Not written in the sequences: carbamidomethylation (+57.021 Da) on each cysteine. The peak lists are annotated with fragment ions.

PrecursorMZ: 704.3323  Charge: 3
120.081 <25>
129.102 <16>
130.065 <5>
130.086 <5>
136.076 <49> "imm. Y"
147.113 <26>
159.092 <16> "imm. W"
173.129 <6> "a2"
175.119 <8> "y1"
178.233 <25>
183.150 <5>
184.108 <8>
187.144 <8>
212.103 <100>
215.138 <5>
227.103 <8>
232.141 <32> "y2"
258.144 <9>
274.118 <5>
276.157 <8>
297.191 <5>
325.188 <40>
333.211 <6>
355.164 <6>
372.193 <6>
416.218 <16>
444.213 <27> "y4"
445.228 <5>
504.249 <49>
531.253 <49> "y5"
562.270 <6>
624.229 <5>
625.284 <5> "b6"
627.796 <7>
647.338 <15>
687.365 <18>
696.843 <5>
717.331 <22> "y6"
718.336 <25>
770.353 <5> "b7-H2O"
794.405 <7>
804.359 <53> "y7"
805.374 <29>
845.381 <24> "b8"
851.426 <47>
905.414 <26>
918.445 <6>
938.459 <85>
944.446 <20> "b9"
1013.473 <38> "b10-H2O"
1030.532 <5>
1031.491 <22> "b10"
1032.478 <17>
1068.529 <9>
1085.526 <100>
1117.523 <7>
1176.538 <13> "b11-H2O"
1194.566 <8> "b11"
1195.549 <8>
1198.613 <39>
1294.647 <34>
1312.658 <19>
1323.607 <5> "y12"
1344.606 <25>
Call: SLEGHTYGVSYLSWSPDGR (99%)
Modifications: none
Chemical formula: C94H135N25O31
Precursor mass error: -0.2 ppm
Bonds covered: 12 of 18
Protein match: WD repeat-containing protein 26 (LOC113497806, A0A7E5VZ16)
Measured neutral mass: 2109.975 Da

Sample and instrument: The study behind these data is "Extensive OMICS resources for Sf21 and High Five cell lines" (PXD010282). The study's record names Spodoptera frugiperda and Trichoplusia ni. Conditions of this sample: strain: High Five; material: cells; extract: tryptic peptides, high pH reversed-phase prefractionated; method: MaxQuant Andromeda peak list, HCD FTMS. Proteins were digested with trypsin. These are deconvoluted peaks, so an ion of higher charge, the precursor included, can appear at its 1+ m/z.